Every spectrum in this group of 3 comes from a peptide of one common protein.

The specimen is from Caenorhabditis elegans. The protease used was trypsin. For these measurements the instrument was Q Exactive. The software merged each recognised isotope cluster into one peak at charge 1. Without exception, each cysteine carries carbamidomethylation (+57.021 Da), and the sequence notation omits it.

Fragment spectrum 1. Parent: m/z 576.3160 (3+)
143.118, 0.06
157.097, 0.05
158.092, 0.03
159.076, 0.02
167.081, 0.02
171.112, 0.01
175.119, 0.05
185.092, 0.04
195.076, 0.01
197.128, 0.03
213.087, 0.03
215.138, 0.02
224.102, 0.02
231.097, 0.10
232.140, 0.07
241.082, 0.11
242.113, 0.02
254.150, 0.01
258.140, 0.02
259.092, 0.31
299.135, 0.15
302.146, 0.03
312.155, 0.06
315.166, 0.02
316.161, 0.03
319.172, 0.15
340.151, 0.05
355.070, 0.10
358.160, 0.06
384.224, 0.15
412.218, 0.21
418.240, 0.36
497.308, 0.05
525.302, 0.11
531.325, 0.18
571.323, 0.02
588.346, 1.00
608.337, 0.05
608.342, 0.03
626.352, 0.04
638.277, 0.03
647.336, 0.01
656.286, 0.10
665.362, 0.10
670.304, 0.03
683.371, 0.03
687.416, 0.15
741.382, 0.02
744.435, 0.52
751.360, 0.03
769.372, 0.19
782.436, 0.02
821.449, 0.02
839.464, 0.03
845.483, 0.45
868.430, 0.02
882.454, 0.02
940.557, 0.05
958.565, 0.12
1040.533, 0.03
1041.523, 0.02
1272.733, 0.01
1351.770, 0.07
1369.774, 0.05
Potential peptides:
1. EEVPSGGILTGVGIVSGR (99%)
Annotated peaks: 143.118 = int. GI-CO, 157.097 = int. GV, 158.092 = y1-NH3, 159.076 = int. TG, 167.081 = int. PS-H2O, 171.112 = int. GI, 175.119 = y1, 185.092 = int. PS, 197.128 = int. VP, 215.138 = int. LT, 224.102 = int. PSG-H2O, 231.097 = a2, 232.140 = y2, 241.082 = b2-H2O, 242.113 = int. PSG, 259.092 = b2, 299.135 = int. PSGG, 302.146 = y3-NH3, 315.166 = int. SGGI, 319.172 = y3, 340.151 = b3-H2O, 358.160 = b3, 412.218 = int. PSGGI, 418.240 = y4, 525.302 = int. PSGGIL, 531.325 = y5, 571.323 = y6-NH3, 588.346 = y6, 638.277 = b7-H2O, 656.286 = b7, 687.416 = y7, 741.382 = a8, 744.435 = y8, 751.360 = b8-H2O, 769.372 = b8, 845.483 = y9, 882.454 = b9, 940.557 = y10-H2O, 958.565 = y10, 1040.533 = b11, 1272.733 = y14, 1351.770 = y15-H2O, 1369.774 = y15

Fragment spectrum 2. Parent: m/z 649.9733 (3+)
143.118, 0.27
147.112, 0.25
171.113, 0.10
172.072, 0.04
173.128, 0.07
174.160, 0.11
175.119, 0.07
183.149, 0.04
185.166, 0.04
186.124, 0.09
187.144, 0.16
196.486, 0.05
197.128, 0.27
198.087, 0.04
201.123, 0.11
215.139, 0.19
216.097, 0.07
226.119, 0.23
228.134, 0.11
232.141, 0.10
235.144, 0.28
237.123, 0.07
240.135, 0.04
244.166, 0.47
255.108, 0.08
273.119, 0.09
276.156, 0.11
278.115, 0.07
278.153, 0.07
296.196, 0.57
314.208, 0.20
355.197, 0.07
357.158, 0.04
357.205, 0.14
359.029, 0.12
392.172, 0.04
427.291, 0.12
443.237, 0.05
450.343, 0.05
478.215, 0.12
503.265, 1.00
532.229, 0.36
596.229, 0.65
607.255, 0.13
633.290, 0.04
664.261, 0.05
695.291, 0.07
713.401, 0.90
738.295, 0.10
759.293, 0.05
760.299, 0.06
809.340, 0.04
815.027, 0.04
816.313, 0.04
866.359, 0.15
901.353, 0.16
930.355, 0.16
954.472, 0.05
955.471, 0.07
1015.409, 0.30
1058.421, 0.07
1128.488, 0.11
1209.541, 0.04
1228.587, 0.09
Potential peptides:
1. ITVLVGGSYGAGNYGM(+15.99)CGR (99%)
Annotated peaks: 175.119 = y1, 187.144 = a2, 197.128 = b2-H2O, 215.139 = b2, 232.141 = y2, 296.196 = b3-H2O, 314.208 = b3, 392.172 = y3, 427.291 = b4, 532.229 = y5-CH4SO, 596.229 = y5, 695.291 = y6-CH4SO, 759.293 = y6, 809.340 = y16-NH3++, 866.359 = y8-CH4SO, 930.355 = y8, 1058.421 = y10

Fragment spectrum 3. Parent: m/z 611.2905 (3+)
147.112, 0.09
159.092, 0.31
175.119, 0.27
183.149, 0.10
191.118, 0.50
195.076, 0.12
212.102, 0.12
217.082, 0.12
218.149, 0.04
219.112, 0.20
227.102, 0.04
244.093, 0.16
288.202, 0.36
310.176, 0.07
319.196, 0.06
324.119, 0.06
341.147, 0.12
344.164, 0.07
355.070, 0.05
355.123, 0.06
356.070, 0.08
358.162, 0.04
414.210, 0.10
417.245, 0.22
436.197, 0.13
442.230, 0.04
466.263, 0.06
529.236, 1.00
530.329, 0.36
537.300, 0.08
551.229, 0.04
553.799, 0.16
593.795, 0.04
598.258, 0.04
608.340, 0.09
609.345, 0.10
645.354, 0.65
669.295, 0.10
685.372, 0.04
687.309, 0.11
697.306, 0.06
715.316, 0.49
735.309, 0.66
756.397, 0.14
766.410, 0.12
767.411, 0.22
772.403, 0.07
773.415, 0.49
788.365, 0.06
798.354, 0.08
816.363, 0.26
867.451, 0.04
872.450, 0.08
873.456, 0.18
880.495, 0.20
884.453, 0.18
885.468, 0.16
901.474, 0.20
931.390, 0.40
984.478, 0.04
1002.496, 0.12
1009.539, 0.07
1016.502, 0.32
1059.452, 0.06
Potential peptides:
1. REGADWTDQQDLELR (99%)
Annotated peaks: 159.092 = imm. W, 175.119 = y1, 217.082 = int. TD, 244.093 = int. DQ, 288.202 = y2, 358.162 = b6++, 414.210 = b4, 417.245 = y3, 442.230 = y7-H2O++, 529.236 = b5, 530.329 = y4, 645.354 = y5, 697.306 = b6-H2O, 715.316 = b6, 773.415 = y6, 788.365 = a7, 798.354 = b7-H2O, 816.363 = b7, 884.453 = y7-NH3, 901.474 = y7, 931.390 = b8, 1016.502 = y8, 1059.452 = b9

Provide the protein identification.
Probable methylcrotonoyl-CoA carboxylase beta chain, mitochondrial (mccc-2, P34385).

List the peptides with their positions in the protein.
EEVPSGGILTGVGIVSGR (157-174), ITVLVGGSYGAGNYGMCGR (482-500), REGADWTDQQDLELR (537-551).

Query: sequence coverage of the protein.
Covered residues: 52/608 (9%).